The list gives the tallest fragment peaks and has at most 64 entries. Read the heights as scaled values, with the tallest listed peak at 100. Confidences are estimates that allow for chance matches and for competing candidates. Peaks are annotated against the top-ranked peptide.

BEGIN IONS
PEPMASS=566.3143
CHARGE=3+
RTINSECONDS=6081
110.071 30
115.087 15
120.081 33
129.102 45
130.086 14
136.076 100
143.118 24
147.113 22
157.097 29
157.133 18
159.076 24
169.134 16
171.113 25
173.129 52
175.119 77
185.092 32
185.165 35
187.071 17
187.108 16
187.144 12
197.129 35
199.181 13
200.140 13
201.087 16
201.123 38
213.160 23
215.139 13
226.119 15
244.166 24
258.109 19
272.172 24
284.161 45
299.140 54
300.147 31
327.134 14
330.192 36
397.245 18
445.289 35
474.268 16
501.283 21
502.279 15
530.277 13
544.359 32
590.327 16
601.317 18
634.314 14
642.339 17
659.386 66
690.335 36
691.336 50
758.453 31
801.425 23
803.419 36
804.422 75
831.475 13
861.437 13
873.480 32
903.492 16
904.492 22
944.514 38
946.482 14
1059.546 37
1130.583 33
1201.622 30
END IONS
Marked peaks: [(175.119, "y1 +R"), (445.289, "y4 +AAK"), (544.359, "y5 +V"), (659.386, "y6 +D"), (330.192, "y6++"), (758.453, "y7 +V"), (873.480, "y8 +D"), (944.514, "y9 +A"), (1059.546, "y10 +D"), (530.277, "y10++"), (1130.583, "y11 +A"), (1201.622, "y12 +A"), (601.317, "y12++"), (185.092, "b2 +SP"), (284.161, "b3 +V"), (397.245, "b4 +I"), (642.339, "y13-NH3++"), (157.097, "a2"), (258.109, "internal-AAD")]
Best match: SPVIVAADADVDVAAKR
How sure: 99%
PTMs: none
Elemental formula: C73H125N21O25
Calculated mass: 1695.9155 Da
Mass error: +3.3 ppm
Matched intensity: 35%
Backbone bonds with an ion: 13 of 16
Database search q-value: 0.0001
Protein: Aldehyde dehydrogenase (Rv0147, P96824)
Location: 259-275

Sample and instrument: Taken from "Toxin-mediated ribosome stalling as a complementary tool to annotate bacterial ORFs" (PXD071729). The origin of the sample is Mycobacterium tuberculosis H37Rv. Protein digestion was performed with trypsin. Instrument for these spectra: Orbitrap Eclipse.